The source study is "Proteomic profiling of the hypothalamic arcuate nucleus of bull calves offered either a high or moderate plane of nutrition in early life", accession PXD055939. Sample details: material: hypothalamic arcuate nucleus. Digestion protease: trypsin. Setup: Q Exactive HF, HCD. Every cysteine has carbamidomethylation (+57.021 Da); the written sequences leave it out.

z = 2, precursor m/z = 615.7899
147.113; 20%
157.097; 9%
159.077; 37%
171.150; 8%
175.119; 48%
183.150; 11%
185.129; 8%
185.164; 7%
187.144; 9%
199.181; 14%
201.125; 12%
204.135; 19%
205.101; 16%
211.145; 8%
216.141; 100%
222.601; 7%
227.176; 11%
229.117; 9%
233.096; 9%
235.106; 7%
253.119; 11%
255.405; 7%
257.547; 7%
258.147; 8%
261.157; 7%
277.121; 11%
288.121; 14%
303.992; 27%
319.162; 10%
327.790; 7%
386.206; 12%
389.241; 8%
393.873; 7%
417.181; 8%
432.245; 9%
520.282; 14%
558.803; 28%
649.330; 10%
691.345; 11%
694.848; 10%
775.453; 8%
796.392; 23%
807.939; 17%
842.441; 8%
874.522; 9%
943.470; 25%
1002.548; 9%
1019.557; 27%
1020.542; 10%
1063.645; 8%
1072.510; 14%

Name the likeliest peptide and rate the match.
SAEFFEMLEK
Confidence in the match: firm
Other contenders: none close

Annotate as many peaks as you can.
147.113 → y1
159.077 → b2
258.147 → y2-H2O
288.121 → b3
389.241 → y3
417.181 → b4-H2O
520.282 → y4
649.330 → y5
796.392 → y6
943.470 → y7
1072.510 → y8

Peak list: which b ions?
b2 and b3.

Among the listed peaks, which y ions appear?
y1, y3, y4, y5, y6, y7 and y8.